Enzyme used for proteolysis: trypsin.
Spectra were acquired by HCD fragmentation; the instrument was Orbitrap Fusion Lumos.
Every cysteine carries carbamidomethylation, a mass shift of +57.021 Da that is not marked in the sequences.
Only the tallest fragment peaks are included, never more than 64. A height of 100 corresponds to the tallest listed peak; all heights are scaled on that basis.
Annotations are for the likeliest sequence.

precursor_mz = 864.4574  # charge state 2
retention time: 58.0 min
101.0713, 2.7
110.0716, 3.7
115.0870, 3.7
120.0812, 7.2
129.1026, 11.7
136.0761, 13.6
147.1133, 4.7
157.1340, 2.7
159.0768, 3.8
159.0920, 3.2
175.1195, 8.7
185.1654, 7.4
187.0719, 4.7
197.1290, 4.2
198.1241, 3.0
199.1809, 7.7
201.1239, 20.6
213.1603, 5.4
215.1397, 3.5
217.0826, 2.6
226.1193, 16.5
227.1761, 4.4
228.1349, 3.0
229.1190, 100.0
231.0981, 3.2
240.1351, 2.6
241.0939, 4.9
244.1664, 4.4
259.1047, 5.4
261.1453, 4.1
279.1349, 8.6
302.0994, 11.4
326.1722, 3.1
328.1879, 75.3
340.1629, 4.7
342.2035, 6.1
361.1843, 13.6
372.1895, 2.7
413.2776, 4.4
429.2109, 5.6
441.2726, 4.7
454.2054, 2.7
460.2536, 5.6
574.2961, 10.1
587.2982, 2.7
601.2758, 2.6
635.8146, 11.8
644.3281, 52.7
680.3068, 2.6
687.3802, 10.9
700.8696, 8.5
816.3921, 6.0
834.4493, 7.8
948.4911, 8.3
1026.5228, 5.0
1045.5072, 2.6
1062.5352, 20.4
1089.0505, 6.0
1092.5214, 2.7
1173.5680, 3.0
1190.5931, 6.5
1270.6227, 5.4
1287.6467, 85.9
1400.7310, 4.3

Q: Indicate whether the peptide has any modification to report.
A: No modifications to list.

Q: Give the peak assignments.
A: 175.1195 = y1 +R | 361.1843 = y3 +GE | 460.2536 = y4 +V | 574.2961 = y5 +N | 687.3802 = y6 +L | 834.4493 = y7 +F | 948.4911 = y8 +N | 1062.5352 = y9 +N | 1190.5931 = y10 +Q | 1287.6467 = y11 +P | 644.3281 = y11^2 | 1400.7310 = y12 +L | 700.8696 = y12^2 | 229.1190 = b2 +VE | 328.1879 = b3 +V | 441.2726 = b4 +L | 1045.5072 = y9-17 | 1173.5680 = y10-17 | 1270.6227 = y11-17 | 635.8146 = y11-17^2 | 201.1239 = a2 | 413.2776 = a4 | 159.0768 = internal GE-28 | 185.1654 = internal VL-28 | 187.0719 = internal GE | 198.1241 = internal PQ-28 | 213.1603 = internal VL | 226.1193 = internal PQ | 228.1349 = internal LN | 340.1629 = internal PQN | 342.2035 = internal EVL | 454.2054 = internal PQNN | 601.2758 = internal PQNNF | 101.0713 = immonium Q | 120.0812 = immonium F

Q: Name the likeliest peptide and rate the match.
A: VEVLPQNNFLNVGER (0.99)

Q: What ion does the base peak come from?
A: Assignment for m/z 229.1190: b2, i.e. the first 2 residues (VE), charge 1+.

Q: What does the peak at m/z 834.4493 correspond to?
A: The ion y7 gives the peak at m/z 834.4493; it corresponds to the last 7 residues (FLNVGER), charge 1+.